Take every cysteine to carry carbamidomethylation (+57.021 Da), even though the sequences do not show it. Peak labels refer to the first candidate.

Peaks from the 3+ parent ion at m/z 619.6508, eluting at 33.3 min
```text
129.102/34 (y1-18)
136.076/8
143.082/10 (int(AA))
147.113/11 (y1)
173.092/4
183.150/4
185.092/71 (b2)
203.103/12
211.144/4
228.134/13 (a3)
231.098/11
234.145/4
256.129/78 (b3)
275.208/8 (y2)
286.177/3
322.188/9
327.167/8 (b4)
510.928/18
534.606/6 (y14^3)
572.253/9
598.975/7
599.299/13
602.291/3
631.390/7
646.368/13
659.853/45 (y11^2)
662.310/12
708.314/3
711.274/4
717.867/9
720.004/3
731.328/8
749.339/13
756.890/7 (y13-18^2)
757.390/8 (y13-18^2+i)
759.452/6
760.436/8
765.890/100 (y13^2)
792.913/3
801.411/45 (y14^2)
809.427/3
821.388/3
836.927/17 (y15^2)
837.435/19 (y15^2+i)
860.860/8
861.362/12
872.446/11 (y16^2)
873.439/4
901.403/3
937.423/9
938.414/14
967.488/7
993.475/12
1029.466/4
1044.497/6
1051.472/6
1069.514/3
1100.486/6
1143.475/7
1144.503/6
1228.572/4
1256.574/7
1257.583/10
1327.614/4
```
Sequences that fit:
  [Acetyl]-AAAAPDSRVSEEENLKK: 0.90
Chemical formula: C77H129N23O30 | Monoisotopic mass: 1855.9276 Da | Intensity explained: 60% | Source protein: RRP15-like protein (RRP15, Q9Y3B9) | Protein's organism: Homo sapiens | Order not shown by the fragments: P5-D6, S7-L15

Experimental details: The sample analysed here came from Homo sapiens. Conditions of this sample: strain: U2OS; treatment: untreated; time: 0 h; extract: His10-SUMO-2 conjugate purification (denaturing). Peptides were generated by digestion with trypsin. Note that fragmentation was by HCD.